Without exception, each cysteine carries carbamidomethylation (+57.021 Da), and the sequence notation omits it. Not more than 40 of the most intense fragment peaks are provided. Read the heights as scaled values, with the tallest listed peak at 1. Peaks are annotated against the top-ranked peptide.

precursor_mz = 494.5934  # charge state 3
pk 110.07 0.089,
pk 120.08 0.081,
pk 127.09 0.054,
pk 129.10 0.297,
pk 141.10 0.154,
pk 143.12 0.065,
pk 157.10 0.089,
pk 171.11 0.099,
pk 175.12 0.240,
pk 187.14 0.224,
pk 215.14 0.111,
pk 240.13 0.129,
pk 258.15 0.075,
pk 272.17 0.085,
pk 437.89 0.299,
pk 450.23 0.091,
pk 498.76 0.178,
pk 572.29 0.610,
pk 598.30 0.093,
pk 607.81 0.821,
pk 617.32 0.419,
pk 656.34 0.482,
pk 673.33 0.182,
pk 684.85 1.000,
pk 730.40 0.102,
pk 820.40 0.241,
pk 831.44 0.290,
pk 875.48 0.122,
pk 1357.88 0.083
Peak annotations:
y1	175.12
y4	598.30
y7^2	498.76
y8^2	572.29
y9^2	607.81
y10^2	656.34
y10^3	437.89
y11^2	684.85
b2	171.11
a2	143.12
F immonium	120.08
Call: LGPAFNQRPYYR (confident, 99%)
PTMs: none
Elemental formula: C69H100N20O17
Monoisotopic mass: 1480.7575 Da
Protein match: CCR4-Not complex component, Not1 protein (TGME49_291140, S8F3L0)
Species: Toxoplasma gondii
Precursor neutral mass: 1480.758 Da

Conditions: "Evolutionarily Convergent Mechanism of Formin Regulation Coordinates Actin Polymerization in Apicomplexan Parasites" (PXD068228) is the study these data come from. Material from Toxoplasma gondii ME49 was analysed. The sample: strain: ME49; extract: in-gel tryptic digest. Protease: trypsin. Instrument for these spectra: Orbitrap Eclipse.